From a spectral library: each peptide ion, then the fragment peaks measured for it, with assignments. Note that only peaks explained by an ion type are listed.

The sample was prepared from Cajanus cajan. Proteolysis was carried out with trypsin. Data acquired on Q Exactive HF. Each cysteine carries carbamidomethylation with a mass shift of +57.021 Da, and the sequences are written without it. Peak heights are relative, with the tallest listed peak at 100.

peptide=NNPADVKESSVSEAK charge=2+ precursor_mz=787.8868
130.086(54) y1-NH3, 147.113(100) y1, 201.096(8) a2
212.066(30) b2-NH3, 218.149(34) y2, 229.093(30) b2
284.124(51) internal PAD, 326.145(10) b3, 494.196(12) b5-H2O
664.837(27) y13-H2O²⁺, 673.844(79) y13²⁺, 707.359(17) y7
779.377(9) p-NH3²⁺, 836.400(55) y8, 964.491(40) y9
1063.561(29) y10, 1178.594(13) y11, 1249.623(10) y12
1346.673(43) y13
ID confidence: 0.99

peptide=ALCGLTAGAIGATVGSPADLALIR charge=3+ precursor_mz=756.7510
133.043(12) Imm-C(cam), 157.134(10) a2, 171.112(3) internal GL
173.129(7) internal TV-CO, 175.119(15) y1, 185.129(6) b2
201.124(7) internal TV, 212.104(14) internal TAG-H2O, 218.060(4) internal CG
230.114(3) internal TAG, 271.177(3) y2-NH3, 284.124(4) internal PAD
288.203(3) y2, 301.150(3) internal TAGA, 331.143(9) internal LCG
345.159(4) b3, 401.288(3) y3, 402.181(9) b4
434.766(10) y8²⁺, 472.325(8) y4, 487.268(4) a5
515.263(3) b5, 585.408(32) y5, 687.349(3) b7
700.433(9) y6, 726.362(8) b8-H2O, 744.371(7) b8
771.474(9) y7, 797.395(7) b9-H2O, 815.407(14) b9
868.525(61) y8, 928.485(8) b10, 955.556(22) y9
994.573(12) y10-H2O, 1012.578(100) y10, 1111.646(16) y11
1139.589(3) b13-H2O, 1212.697(11) y12, 1265.715(3) y13-H2O
1283.733(3) y13, 1340.749(8) y14
ID confidence: 0.99

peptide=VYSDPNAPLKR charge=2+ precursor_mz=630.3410
136.076(51) Imm-Y, 158.093(2) y1-NH3, 175.119(13) y1
212.103(5) internal PN, 235.144(43) a2, 242.186(2) internal LK
251.102(2) internal YS, 263.139(13) b2, 283.140(3) internal PNA
339.239(2) internal PLK, 348.121(1) internal YSD-H2O, 366.129(2) internal YSD
389.733(2) y7-NH3²⁺, 398.245(22) y7²⁺, 496.324(2) y4-NH3
513.350(11) y4, 580.810(1) y10²⁺, 584.389(9) y5
681.403(2) y6-NH3, 698.431(10) y6, 778.455(8) y7-NH3
795.484(100) y7, 910.511(9) y8, 997.543(30) y9
1160.606(4) y10
ID confidence: 0.99

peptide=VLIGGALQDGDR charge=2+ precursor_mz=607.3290
143.118(3) internal IG-CO, 158.092(5) y1-NH3, 171.113(3) internal IG
175.119(38) y1, 185.165(49) a2, 199.180(13) internal LI-CO
213.160(37) b2, 227.175(4) internal LI, 228.134(3) internal IGG
299.171(5) internal IGGA, 347.166(34) y3, 462.195(5) y4
573.220(5) y5-NH3, 590.251(10) y5, 703.334(14) y6
774.371(4) y7, 831.394(30) y8, 888.416(100) y9
1001.500(61) y10
ID confidence: 0.99